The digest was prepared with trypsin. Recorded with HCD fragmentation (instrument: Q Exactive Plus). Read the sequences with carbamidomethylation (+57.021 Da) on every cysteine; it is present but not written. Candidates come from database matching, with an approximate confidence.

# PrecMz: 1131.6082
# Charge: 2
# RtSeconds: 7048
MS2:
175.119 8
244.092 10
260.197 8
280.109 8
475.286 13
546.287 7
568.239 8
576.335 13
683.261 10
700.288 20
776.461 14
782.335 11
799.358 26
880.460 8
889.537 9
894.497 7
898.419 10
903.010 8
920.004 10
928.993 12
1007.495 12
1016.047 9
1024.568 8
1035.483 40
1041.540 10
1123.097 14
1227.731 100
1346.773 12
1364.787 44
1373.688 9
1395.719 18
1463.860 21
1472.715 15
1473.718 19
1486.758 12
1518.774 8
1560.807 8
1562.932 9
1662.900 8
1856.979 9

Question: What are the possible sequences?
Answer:
1. VDQDQNVVHPQLLSLTSQLK [very high, 99%]

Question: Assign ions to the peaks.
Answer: [(260.20, "y2"), (475.29, "y4"), (576.34, "y5"), (776.46, "y7"), (889.54, "y8"), (1227.73, "y11"), (1364.79, "y12"), (1463.86, "y13"), (1562.93, "y14"), (903.01, "y16++"), (1024.57, "y18++"), (700.29, "b6"), (799.36, "b7"), (898.42, "b8"), (1035.48, "b9"), (1373.69, "b12"), (1486.76, "b13"), (1346.77, "y12-H2O"), (894.50, "y16-NH3++"), (1016.05, "y18-NH3++"), (568.24, "b5-H2O"), (683.26, "b6-NH3"), (782.34, "b7-NH3"), (1007.50, "a9"), (1123.10, "precursor-NH3++"), (244.09, "int(DQ)")]

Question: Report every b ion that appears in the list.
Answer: b6, b7, b8, b9, b12 and b13.

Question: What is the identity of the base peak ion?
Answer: m/z 1227.731 corresponds to y11, i.e. the last 11 residues (PQLLSLTSQLK), charge 1+.

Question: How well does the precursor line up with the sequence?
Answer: The deviation from the calculated m/z of 1131.6081 is +0.1 ppm.